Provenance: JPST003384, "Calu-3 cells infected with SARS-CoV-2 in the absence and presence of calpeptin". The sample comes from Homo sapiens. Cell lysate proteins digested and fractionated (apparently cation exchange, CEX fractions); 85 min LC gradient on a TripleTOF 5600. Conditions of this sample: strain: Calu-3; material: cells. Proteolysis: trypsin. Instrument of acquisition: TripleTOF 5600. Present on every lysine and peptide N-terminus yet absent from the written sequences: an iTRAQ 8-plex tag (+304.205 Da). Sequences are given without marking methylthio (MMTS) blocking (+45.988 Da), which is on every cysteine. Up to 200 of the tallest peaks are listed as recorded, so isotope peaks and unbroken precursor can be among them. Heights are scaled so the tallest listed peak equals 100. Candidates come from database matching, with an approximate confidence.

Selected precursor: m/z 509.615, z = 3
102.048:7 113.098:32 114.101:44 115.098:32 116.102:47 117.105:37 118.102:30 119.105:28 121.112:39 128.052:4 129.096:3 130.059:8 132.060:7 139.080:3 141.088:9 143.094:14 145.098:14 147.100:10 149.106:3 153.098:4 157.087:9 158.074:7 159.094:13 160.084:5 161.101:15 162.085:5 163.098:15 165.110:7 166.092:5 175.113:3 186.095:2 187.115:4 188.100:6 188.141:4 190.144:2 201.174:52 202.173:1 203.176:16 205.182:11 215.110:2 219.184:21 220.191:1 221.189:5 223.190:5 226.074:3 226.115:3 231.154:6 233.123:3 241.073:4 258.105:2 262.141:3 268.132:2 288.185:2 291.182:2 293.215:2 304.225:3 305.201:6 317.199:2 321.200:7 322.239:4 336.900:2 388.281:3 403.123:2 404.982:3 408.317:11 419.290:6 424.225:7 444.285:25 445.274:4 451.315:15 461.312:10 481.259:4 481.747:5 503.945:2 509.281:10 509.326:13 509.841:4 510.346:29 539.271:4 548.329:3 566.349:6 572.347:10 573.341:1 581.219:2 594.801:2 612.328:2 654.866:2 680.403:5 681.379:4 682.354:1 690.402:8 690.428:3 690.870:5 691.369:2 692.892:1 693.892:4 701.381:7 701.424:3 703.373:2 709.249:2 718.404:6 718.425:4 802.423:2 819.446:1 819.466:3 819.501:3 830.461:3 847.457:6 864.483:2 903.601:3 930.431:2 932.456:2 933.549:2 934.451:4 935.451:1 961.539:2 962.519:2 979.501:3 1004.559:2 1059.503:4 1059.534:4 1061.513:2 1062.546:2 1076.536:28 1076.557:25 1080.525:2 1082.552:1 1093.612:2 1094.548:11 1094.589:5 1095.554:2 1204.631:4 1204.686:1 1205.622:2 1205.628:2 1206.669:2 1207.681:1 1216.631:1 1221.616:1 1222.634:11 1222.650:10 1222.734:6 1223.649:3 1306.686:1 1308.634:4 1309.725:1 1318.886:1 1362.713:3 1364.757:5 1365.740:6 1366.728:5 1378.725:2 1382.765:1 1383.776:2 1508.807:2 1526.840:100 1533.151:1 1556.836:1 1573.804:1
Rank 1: RQEENDK
Est. probability: 0.90
Close rivals: nothing close
Mods: only the fixed ones | Molecular formula: C49[13C]14H107N19[15N]2O22 | Calculated monoisotopic mass: 1525.8310 Da | Protein match: Spectrin alpha chain, non-erythrocytic 1 (SPTAN1, Q13813) | Stretches of unproven order: Q2-E3
Fragment matches: reporter ion (114.101) | reporter ion (116.102) | reporter ion (117.105) | reporter ion (118.102) | reporter ion (119.105) | reporter ion (121.112) | b4^2+ (424.225) | y1 (451.315) | b1 (461.312) | b5^2+ (481.259) | precursor-17^3+ (503.945) | y2-18 (548.329) | y2 (566.349) | b2-17 (572.347) | y3 (680.403) | a3 (690.428) | b3-17 (701.381) | b3 (718.425) | a4 (819.466) | b4 (847.457) | b6-17 (1059.503) | b6 (1076.536) | precursor (1526.840)